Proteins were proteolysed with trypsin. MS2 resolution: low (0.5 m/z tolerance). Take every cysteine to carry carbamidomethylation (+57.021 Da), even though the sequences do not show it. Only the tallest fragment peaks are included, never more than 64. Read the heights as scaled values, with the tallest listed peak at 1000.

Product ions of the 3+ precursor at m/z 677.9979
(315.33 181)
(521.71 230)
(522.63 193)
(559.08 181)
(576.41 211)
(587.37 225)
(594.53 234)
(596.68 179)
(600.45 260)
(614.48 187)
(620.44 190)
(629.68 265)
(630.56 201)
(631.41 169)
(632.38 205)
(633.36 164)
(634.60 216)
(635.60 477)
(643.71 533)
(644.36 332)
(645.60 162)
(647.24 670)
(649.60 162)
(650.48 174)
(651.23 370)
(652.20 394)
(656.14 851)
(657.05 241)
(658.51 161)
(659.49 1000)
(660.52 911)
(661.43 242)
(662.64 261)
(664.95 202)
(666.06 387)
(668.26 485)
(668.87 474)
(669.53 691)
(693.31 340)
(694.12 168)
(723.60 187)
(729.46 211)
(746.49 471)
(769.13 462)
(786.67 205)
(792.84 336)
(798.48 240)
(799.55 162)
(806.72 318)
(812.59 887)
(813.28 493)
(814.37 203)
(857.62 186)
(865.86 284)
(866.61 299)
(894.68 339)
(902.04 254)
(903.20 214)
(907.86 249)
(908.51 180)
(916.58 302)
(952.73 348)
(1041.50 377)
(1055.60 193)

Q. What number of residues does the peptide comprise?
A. Peptide length = 18 residues.

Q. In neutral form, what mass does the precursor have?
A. 2030.972 Da, calculated as (m/z − 1.00728) × 3.

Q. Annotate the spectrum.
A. 576.41 y5 | 647.24 y6 | 746.49 y7 | 916.58 y9 | 559.08 b9++ | 587.37 b10++ | 693.31 b12++ | 792.84 b14++ | 857.62 b15++ | 907.86 b16++ | 643.71 b11++ or y12++

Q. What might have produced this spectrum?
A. REEESDELQGLVAQETAK - very high, 99%

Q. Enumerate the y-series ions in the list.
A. y5, y6, y7 and y9.

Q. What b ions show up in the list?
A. b9, b10, b12, b14, b15 and b16.

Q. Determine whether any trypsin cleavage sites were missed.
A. The count is 1, after R1.